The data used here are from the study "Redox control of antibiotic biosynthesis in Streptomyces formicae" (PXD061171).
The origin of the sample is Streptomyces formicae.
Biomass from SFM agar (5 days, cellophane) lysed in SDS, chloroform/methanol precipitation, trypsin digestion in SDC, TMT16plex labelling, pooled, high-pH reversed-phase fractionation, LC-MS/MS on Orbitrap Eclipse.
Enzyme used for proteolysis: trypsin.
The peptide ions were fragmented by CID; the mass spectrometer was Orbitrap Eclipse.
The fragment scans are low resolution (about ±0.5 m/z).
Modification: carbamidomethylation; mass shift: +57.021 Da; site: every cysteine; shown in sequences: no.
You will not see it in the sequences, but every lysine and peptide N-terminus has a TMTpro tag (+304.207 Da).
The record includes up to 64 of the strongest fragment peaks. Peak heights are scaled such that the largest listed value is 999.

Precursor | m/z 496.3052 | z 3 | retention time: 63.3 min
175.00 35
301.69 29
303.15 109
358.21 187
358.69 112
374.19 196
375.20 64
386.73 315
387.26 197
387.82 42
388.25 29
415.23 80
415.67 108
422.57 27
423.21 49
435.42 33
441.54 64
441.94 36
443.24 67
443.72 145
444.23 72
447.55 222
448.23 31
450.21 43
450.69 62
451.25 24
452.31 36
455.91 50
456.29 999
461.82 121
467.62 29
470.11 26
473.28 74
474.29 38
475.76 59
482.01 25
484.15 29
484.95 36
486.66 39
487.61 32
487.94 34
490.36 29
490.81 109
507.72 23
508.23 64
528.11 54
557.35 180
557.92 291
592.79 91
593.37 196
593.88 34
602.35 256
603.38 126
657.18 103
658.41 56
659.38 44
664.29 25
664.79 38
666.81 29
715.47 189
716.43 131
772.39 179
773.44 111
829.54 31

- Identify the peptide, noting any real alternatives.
  VVVLGGGQVAQR (confidence 85%); else VVVIGGGQVAQR (confidence 10%)

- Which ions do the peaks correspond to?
  - 175.00: y(1)
- 303.15: y(2)
- 358.21: y(7)++
- 374.19: y(3)
- 375.20: y(3) 13C
- 386.73: y(8)++
- 415.67: b(6)++
- 443.24: y(9)++
- 456.29: y(4)-NH3
- 473.28: y(4)
- 557.35: b(9)++
- 592.79: b(10)++
- 602.35: b(3)
- 603.38: b(3) 13C
- 657.18: b(11)++
- 715.47: b(4)
- 772.39: y(8)
- 773.44: y(8) 13C
- 829.54: b(6)

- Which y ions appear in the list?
  y1, y2, y3, y4, y7, y8 and y9.